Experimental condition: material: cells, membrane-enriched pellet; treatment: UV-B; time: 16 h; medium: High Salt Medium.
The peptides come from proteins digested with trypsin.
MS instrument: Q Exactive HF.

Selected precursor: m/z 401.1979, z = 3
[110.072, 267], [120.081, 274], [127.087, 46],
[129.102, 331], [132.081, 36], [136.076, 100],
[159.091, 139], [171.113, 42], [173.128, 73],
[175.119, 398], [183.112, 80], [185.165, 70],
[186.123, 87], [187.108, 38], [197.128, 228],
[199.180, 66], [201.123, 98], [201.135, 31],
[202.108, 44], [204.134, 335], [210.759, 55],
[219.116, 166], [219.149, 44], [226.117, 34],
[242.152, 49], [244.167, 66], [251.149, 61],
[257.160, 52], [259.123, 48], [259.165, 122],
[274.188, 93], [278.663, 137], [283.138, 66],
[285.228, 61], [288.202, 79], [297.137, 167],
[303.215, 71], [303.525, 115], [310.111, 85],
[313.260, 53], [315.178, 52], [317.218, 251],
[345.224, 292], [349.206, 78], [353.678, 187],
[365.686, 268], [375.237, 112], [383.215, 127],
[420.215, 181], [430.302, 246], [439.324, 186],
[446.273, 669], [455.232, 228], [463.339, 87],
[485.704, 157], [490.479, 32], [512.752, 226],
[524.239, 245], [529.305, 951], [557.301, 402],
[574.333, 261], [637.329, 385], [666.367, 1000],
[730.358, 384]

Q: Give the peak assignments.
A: 666.37 -> y6-CH4SO, 446.27 -> y4, 175.12 -> y1, 730.36 -> y6, 345.22 -> y3, 365.69 -> y6^2, 110.07 -> H immonium, 159.09 -> W immonium, 201.12 -> a2, 288.20 -> y2

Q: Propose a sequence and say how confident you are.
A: LDGWHM(ox)TGLR [0.95]

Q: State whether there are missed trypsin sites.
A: Missed cleavages: none.

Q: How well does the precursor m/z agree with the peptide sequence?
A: From the calculated m/z, 401.1976, an error of +0.7 ppm follows.

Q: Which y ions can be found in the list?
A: y1, y2, y3, y4 and y6.